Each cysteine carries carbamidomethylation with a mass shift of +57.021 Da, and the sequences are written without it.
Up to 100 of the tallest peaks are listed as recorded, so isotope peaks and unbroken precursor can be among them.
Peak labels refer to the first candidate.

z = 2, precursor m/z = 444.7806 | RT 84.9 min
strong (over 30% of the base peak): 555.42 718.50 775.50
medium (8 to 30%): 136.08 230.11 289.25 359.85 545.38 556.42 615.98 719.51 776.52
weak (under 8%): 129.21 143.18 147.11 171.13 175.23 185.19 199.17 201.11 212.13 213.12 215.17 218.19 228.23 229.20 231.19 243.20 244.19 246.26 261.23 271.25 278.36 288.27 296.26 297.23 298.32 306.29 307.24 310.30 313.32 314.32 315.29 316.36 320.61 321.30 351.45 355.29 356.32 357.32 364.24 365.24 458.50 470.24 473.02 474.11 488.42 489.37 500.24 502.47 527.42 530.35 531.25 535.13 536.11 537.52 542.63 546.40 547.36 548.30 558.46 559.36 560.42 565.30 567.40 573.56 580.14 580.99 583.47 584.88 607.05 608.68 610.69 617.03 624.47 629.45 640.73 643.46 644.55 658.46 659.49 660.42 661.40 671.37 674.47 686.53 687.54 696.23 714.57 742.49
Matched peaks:
y4	458.50
y4++	230.11
y5 +P	555.42
y6 +Y	718.50
y6++	359.85
y7 +G	775.50
b2 +IG	171.13
b6	643.46
b7 +V	742.49
y2-NH3	229.20
Imm-Y	136.08
y5 13C	556.42
y6 13C	719.51
y7 13C	776.52
Possible sequences: {"IGYPVIVK": "almost certain"}
Elemental formula: C44H73N9O10
Precursor error: -1.6 ppm
Order not fixed by the main ion series: V5-I6

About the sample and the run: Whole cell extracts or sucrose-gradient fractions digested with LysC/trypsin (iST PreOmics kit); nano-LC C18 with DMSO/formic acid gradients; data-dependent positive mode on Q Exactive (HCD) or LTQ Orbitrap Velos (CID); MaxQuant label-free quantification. The proteins were cleaved with trypsin. The spectra were recorded with CID fragmentation. Fragments were measured at unit resolution, so match them within 0.5 m/z.